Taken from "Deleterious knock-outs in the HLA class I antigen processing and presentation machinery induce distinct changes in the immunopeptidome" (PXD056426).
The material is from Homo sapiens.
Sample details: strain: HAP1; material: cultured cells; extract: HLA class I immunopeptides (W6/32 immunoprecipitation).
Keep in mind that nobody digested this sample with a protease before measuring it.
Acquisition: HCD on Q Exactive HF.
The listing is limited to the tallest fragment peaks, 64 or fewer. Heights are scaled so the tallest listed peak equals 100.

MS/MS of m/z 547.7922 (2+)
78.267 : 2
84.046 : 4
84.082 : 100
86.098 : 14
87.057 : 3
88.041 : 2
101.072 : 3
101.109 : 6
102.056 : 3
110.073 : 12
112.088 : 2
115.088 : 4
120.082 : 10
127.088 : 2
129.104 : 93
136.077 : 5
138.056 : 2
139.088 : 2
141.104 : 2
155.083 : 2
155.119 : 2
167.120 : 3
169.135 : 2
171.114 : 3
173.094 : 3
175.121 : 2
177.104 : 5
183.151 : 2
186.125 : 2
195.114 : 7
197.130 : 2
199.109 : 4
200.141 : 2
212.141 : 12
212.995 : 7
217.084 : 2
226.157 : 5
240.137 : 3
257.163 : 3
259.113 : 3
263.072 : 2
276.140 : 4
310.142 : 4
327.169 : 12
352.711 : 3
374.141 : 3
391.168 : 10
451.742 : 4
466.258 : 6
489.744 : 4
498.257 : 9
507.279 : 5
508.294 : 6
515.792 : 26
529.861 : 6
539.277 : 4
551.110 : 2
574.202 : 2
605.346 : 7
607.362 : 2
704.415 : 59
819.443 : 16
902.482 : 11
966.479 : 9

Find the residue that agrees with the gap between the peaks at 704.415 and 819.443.
It works out to 115.028, which fits aspartate (D) (residue mass 115.027).

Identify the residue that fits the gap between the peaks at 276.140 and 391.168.
A difference of 115.028 is observed; it matches aspartate (D), residue mass 115.027.

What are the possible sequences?
KM(ox)DPVAYRV, very strong

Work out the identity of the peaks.
84.082 is imm(K-17), 88.041 is imm(D), 101.109 is a1, 112.088 is imm(R-17), 136.077 is imm(Y), 212.141 is b2-64, 257.163 is y2-17, 259.113 is b2-17, 276.140 is b2, 327.169 is b3-64, 352.711 is y6^2+, 374.141 is b3-17, 391.168 is b3, 508.294 is y4, 515.792 is parent-64^2+, 539.277 is parent-17^2+, 607.362 is y5, 704.415 is y6, 819.443 is y7, 902.482 is y8-64, 966.479 is y8

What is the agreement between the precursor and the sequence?
The deviation from the calculated m/z of 547.7868 is +9.9 ppm.

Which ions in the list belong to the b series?
b2 and b3.

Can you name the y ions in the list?
y4, y5, y6, y7 and y8.